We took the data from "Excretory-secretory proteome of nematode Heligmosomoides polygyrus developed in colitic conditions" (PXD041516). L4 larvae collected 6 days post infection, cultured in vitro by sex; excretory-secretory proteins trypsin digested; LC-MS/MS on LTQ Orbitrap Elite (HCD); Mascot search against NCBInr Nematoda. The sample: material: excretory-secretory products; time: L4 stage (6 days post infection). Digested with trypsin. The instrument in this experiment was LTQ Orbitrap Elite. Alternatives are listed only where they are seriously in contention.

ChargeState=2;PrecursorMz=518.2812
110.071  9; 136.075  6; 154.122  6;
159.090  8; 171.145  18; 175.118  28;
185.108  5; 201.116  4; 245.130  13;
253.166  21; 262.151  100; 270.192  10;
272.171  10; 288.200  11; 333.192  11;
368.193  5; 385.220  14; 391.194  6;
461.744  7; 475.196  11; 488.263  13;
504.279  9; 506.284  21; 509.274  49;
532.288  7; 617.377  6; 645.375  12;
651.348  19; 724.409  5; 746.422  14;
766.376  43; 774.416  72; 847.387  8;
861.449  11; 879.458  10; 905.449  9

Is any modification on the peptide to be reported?
No modification to report.

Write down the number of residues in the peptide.
The peptide is 8 residues long.

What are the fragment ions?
{"175.118": "y1", "262.151": "y2", "391.194": "y3", "504.279": "y4", "651.348": "y5", "766.376": "y6", "461.744": "y7 2+", "270.192": "b2", "385.220": "b3", "532.288": "b4", "645.375": "b5", "774.416": "b6", "861.449": "b7", "905.449": "y7-NH3", "253.166": "b2-NH3", "368.193": "b3-NH3", "617.377": "a5", "746.422": "a6", "509.274": "parent-H2O 2+"}

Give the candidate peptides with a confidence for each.
1. LRDFIESR (99%)

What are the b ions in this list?
b2, b3, b4, b5, b6 and b7.